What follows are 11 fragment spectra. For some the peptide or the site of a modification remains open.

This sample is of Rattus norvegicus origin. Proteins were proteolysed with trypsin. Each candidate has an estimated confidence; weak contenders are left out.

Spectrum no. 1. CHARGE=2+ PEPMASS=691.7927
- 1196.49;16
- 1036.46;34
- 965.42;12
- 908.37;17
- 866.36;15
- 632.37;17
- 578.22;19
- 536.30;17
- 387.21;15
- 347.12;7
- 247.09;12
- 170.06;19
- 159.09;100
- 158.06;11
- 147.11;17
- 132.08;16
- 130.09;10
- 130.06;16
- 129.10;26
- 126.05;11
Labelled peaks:
y1 147.11
y7 866.36
y8 965.42
y9 1036.46
y10 1196.49
b2 347.12
y1-H2O 129.10
y1-NH3 130.09
immonium W 159.09
Best candidate: WC[Carbamidomethyl]AVSEHENTK, carrying a sodium ion in place of a proton (+21.982 Da) at an undetermined site
Confidence: 0.90
Neutral mass: 1381.571 Da

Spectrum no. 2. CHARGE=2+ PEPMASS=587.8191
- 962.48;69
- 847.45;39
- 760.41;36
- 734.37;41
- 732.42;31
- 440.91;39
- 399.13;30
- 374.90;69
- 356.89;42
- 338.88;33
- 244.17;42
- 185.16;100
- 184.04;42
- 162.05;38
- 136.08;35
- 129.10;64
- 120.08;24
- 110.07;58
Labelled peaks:
y2 244.17
y6 734.37
y7 847.45
y8 962.48
y1-H2O 129.10
a2 185.16
Best candidate: VIDLPIEEPK and a sodium ion in place of a proton (+21.982 Da), position not fixed by the fragments
Confidence: 0.40
Neutral mass: 1173.624 Da

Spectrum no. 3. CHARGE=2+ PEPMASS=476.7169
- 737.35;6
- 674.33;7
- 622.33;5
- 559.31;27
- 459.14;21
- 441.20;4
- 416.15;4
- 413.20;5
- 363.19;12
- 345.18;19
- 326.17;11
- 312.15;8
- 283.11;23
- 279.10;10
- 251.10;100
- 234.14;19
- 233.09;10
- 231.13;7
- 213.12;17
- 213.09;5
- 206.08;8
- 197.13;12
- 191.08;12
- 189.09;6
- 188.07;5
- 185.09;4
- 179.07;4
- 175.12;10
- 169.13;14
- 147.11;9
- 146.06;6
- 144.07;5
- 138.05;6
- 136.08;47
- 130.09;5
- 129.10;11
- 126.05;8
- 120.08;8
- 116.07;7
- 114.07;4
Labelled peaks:
y1 147.11
y2 234.14
y3 363.19
y5 559.31
y6 674.33
b2 279.10
y1-H2O 129.10
y1-NH3 130.09
y3-H2O 345.18
a2 251.10
int(PV-CO) 169.13
int(DP-CO) 185.09
int(PV) 197.13
int(DP) 213.09
int(DPV) 312.15
int(PVE) 326.17
int(PVES) 413.20
int(DPVE) 441.20
immonium Y 136.08
Best candidate: DYDPVESK
Confidence: 0.99
Backbone bonds with an ion: 5 of 7 | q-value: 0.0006 | Neutral mass: 951.419 Da | Stretches of unproven order: D1-Y2, P4-V5

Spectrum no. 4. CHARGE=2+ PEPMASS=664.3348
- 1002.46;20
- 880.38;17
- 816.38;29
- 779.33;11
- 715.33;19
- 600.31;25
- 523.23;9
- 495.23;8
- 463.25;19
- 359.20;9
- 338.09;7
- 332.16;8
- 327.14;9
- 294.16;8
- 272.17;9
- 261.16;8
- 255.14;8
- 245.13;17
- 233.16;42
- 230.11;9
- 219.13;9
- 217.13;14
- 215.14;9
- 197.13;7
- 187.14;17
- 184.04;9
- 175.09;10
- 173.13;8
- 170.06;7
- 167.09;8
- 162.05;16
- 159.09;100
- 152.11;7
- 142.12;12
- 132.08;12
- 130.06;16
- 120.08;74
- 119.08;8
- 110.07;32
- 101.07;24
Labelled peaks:
y2 219.13
y4 463.25
y5 600.31
b2 215.14
b2-H2O 197.13
a2 187.14
int(VGH) 294.16
int(PFS) 332.16
immonium Q 101.07
immonium H 110.07
immonium F 120.08
Best candidate: LTQNDVGHPFSL
Confidence: 0.70
Neutral mass: 1326.655 Da

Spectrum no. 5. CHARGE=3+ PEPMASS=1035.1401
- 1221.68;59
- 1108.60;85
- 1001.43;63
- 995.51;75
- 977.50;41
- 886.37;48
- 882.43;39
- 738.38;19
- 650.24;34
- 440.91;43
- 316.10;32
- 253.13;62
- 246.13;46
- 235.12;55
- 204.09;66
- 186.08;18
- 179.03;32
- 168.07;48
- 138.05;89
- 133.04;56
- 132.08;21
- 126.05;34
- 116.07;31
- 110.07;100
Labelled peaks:
y1 116.07
y2 253.13
y8 1001.43
b7 738.38
b9 882.43
b10 995.51
b11 1108.60
b12 1221.68
y2-H2O 235.12
b10-H2O 977.50
int(PFC[Carbamidomethyl]NM) 650.24
immonium H 110.07
immonium C(cam) 133.04
Best candidate: IGTTVEHGSLIISTNC[Carbamidomethyl]C[Carbamidomethyl]SATPFC[Carbamidomethyl]NMVHP
Confidence: 0.90
Backbone bonds with an ion: 8 of 27 | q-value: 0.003 | Neutral mass: 3102.398 Da | Stretches of unproven order: I1-H7, G8-S9, S13-T20, P21-V26

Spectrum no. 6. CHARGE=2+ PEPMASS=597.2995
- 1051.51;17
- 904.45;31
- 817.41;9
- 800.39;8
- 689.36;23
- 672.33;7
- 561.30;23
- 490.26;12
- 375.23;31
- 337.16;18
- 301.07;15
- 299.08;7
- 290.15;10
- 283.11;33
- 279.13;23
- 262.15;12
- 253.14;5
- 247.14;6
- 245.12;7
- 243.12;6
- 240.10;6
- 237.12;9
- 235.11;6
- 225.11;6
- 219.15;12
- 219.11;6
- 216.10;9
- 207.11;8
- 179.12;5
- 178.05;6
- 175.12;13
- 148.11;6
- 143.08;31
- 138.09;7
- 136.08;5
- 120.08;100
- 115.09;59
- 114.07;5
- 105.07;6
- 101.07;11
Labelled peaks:
y1 175.12
y2 262.15
y3 375.23
y4 490.26
y5 561.30
y6 689.36
y7 817.41
y8 904.45
y9 1051.51
b1 143.08
b2 290.15
y2-NH3 245.12
y6-NH3 672.33
y7-NH3 800.39
a1 115.09
int(FS-CO) 207.11
int(SQ) 216.10
int(FS) 235.11
immonium Q 101.07
immonium F 120.08
Best candidate: [Carbamyl]-VFSQQADLSR
Confidence: 0.90
Backbone bonds with an ion: 9 of 9 | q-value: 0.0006 | Neutral mass: 1192.584 Da | Stretches of unproven order: none

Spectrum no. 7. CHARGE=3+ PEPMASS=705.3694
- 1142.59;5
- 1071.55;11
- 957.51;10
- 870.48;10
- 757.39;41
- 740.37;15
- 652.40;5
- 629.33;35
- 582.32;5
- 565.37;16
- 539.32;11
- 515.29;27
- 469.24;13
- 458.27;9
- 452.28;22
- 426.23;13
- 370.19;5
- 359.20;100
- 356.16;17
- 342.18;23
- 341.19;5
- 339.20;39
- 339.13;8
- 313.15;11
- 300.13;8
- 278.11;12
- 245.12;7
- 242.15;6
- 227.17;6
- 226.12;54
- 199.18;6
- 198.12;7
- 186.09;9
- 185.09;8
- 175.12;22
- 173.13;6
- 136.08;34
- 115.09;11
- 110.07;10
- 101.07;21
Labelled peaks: -
Best candidate: not identified
Neutral mass: 2113.086 Da

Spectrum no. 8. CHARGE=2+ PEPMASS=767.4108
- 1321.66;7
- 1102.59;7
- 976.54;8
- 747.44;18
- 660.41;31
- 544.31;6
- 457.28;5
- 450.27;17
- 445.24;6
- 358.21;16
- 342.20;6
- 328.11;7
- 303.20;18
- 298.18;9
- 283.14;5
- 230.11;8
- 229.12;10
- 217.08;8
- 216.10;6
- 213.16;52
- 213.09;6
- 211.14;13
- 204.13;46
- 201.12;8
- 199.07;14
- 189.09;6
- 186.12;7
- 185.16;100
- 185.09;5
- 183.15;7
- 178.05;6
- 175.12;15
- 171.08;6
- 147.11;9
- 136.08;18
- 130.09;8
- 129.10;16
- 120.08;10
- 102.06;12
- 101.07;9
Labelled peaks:
y1 147.11
y2 204.13
y3 303.20
y4 450.27
y6 660.41
y7 747.44
y9 976.54
y12 1321.66
b2 213.16
b3 342.20
y1-H2O 129.10
y1-NH3 130.09
y2-H2O 186.12
a2 185.16
int(PL-CO) 183.15
int(SP) 185.09
int(ES-CO) 189.09
int(ES-H2O) 199.07
int(VE-CO) 201.12
int(PL) 211.14
int(QS) 216.10
int(ES) 217.08
int(VE) 229.12
int(TQ) 230.11
int(SPL) 298.18
int(PLF) 358.21
int(SPLF) 445.24
int(PLFV) 457.28
immonium Q 101.07
immonium E 102.06
immonium F 120.08
Best candidate: IVESETQSPLFVGK
Confidence: 0.99
Backbone bonds with an ion: 9 of 13 | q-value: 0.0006 | Neutral mass: 1532.807 Da | Stretches of unproven order: I1-V2, S4-E5, T6-Q7, P9-L10

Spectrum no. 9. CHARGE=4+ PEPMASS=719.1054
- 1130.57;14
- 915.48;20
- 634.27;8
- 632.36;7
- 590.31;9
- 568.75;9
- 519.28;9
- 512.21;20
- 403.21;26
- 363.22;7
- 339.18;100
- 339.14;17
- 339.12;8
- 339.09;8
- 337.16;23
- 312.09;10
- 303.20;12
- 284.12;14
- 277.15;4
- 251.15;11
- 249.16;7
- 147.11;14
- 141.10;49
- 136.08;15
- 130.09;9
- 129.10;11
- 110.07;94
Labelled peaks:
y1 147.11
y3 303.20
y5 519.28
y6 632.36
y9 915.48
y11 1130.57
b9++ 512.21
b10++ 568.75
b11++ 634.27
y1-H2O 129.10
y1-NH3 130.09
int(LH) 251.15
int(PAD) 284.12
int(HSN) 339.14
immonium H 110.07
Best candidate: [Carbamidomethyl]-KPGDDHSNDLMLLHLSQPADITDGVK
Confidence: 0.20
Close rivals: KPGDDH[Carbamidomethyl]SNDLMLLHLSQPADITDGVK (confidence 0.10)
Neutral mass: 2872.392 Da

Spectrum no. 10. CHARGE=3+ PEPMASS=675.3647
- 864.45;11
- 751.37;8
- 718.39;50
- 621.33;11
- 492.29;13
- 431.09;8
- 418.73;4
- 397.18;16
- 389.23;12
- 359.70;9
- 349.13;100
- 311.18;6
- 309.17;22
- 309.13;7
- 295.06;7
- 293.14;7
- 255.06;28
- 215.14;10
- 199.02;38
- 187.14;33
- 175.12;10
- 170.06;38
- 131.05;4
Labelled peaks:
y1 175.12
y4 492.29
y5 621.33
y6 718.39
y6++ 359.70
b2 215.14
b7 751.37
b8 864.45
a2 187.14
int(GHN) 309.13
Best candidate: TLDLGHNLLESLPEGFLR
Confidence: 0.90
Backbone bonds with an ion: 7 of 17 | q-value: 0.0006 | Neutral mass: 2023.072 Da | Stretches of unproven order: T1-L2, D3-N7, L9-L12, G15-L17

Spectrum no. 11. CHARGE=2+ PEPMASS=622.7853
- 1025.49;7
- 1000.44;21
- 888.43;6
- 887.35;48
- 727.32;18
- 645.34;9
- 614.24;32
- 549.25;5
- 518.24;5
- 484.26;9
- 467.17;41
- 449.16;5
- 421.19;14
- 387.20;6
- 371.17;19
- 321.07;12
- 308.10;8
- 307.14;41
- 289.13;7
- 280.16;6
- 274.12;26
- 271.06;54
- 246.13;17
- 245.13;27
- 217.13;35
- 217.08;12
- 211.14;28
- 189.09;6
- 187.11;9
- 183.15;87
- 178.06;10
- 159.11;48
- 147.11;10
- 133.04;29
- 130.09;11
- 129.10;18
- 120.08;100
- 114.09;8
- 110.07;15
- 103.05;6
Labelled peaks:
y1 147.11
y2 307.14
y3 467.17
y4 614.24
y5 727.32
y6 887.35
y7 1000.44
y8++ 549.25
b2 245.13
b4 518.24
y1-H2O 129.10
y1-NH3 130.09
y2-H2O 289.13
y3-H2O 449.16
a2 217.13
int(PI-CO) 183.15
int(PI) 211.14
int(IC[Carbamidomethyl]-CO) 246.13
int(IC[Carbamidomethyl]) 274.12
int(FC[Carbamidomethyl]) 308.10
int(C[Carbamidomethyl]C[Carbamidomethyl]) 321.07
int(PIC[Carbamidomethyl]) 371.17
int(IC[Carbamidomethyl]L) 387.20
int(C[Carbamidomethyl]LF) 421.19
int(PIC[Carbamidomethyl]L) 484.26
immonium F 120.08
immonium C(cam) 133.04
Best candidate: FPIC[Carbamidomethyl]LFC[Carbamidomethyl]C[Carbamidomethyl]K
Confidence: 0.99
Backbone bonds with an ion: 8 of 8 | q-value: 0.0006 | Neutral mass: 1243.556 Da | Stretches of unproven order: none